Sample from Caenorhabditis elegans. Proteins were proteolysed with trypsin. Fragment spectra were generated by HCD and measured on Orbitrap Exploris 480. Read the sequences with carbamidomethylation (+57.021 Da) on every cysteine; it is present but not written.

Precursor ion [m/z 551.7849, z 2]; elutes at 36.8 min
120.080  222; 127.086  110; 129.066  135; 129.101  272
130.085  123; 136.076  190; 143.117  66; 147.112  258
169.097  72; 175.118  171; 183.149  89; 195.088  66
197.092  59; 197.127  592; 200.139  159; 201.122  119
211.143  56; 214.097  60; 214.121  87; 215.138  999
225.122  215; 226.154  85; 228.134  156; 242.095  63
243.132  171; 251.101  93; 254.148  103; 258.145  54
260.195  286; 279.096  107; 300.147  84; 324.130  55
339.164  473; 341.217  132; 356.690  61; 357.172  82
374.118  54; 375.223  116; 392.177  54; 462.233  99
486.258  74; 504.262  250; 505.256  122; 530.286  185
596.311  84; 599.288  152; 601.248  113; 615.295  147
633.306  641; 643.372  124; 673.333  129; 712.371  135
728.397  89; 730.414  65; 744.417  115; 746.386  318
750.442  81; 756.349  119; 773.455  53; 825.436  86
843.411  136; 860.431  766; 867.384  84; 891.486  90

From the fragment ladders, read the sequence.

For the precursor at m/z 551.7849 in charge state 2+, the neutral mass is 1101.555 Da.

y series | from C-terminus | start H2O + H+ (19.018):
y1 147.112: +128.094 = K
y2 260.195: +113.083 = L/I
y3 375.223: +115.028 = D
y4 504.262: +129.039 = E
y5 633.306: +129.044 = E
y6 746.386: +113.080 = L/I
y7 860.431: +114.045 = N
What is left from the last y ion to MH+: 242.13 = perhaps E + L/I, or K + N (order unknown)

Reading from the N-terminal end, the b series starts at a proton (1.007):
b2 243.132: +242.125 = perhaps E + L/I, or K + N (order unknown)
b3 357.172: +114.040 = N

Reading, N- to C-terminus: (242.125 Da)NLEEDLK (unresolved stretches are given as masses). L stands for leucine or isoleucine, which have the same mass.

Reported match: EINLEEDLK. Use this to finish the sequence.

242.125 = EI (calculated 242.127)
Its calculated mass is 1101.555 Da, and the precursor gives 1101.555.

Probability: 0.99
Fragment matches:
- a2, 215.138
- y7, 860.431
- y5, 633.306
- b3-H2O, 339.164
- y6, 746.386
- y2, 260.195
- y1-H2O, 129.101
- y1, 147.112
- y4, 504.262
- b2-H2O, 225.122
- b2, 243.132
- int(IN-CO), 200.139
- int(IN), 228.134
- y5-H2O, 615.295
- y7-NH3, 843.411
- int(INL), 341.217
- y1-NH3, 130.085
- y3, 375.223
- b3, 357.172
- y4-H2O, 486.258
- int(EED), 374.118